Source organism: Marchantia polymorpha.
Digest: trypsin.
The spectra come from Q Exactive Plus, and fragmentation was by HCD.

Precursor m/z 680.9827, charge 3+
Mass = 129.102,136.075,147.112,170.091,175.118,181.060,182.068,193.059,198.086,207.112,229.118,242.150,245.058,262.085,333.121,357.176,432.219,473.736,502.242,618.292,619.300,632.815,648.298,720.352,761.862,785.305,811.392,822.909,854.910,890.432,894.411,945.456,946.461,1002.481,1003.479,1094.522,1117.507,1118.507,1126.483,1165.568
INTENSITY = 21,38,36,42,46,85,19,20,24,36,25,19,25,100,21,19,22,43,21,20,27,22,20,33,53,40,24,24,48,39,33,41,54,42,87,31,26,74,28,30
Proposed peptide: NM[+15.9949]ASVEEVATVHNM[+15.9949]SYVK
Conf.: confident, 99%
Molecular formula: C85H137N23O31S2 | Monoisotopic mass: 2039.9292 Da | Precursor mass error: -1.4 ppm | Bond coverage: 9 of 17 | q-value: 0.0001 | Precursor neutral mass: 2039.926 Da | Order taken from the database: N1-M2, T10-V11, H12-V17
Assigned peaks:
* 129.102 = y1-18
* 136.075 = imm Y
* 147.112 = y1
* 198.086 = b2-64
* 245.058 = b2-17
* 262.085 = b2
* 333.121 = b3
* 632.815 = y11(2+)
* 761.862 = y13(2+)
* 811.392 = y14(2+)
* 822.909 = y15-64(2+)
* 854.910 = y15(2+)
* 890.432 = y16(2+)
* 894.411 = y7
* 1094.522 = y9
* 1165.568 = y10